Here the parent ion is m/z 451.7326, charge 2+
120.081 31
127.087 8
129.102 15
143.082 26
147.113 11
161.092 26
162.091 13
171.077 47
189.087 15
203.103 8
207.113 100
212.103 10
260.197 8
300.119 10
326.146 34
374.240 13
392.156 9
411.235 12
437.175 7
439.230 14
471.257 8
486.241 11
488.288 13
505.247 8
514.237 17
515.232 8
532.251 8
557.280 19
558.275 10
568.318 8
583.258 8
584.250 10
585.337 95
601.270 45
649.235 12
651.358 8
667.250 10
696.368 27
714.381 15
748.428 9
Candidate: STEPNNLK
How sure: firm
Mods: none
Intensity explained: 46%
Backbone bonds with an ion: 6 of 7
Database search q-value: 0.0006
Protein match: Large ribosomal subunit protein eL28 (RPL28, P46779)
Position in protein: 26-33
Neutral mass: 901.451 Da
Specificity: one end was not made by the enzyme
Marked peaks: {"129.10": "y1-H2O", "147.11": "y1", "161.09": "a2", "171.08": "b2-H2O", "189.09": "b2", "260.20": "y2", "300.12": "b3-H2O", "326.15": "int PNN", "374.24": "y3", "439.23": "int PNNL", "471.26": "y4-NH3", "488.29": "y4", "585.34": "y5", "696.37": "y6-H2O", "714.38": "y6"}

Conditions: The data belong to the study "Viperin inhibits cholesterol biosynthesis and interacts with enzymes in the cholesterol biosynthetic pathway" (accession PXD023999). Source organism: Homo sapiens. Conditions of this sample: strain: HEK293T; material: cells; genotype: 3x-FLAG empty vector; treatment: anti-FLAG pull-down; extract: anti-FLAG immunoprecipitation. Protein cleavage by trypsin. Instrument = Orbitrap Fusion; fragmentation = HCD.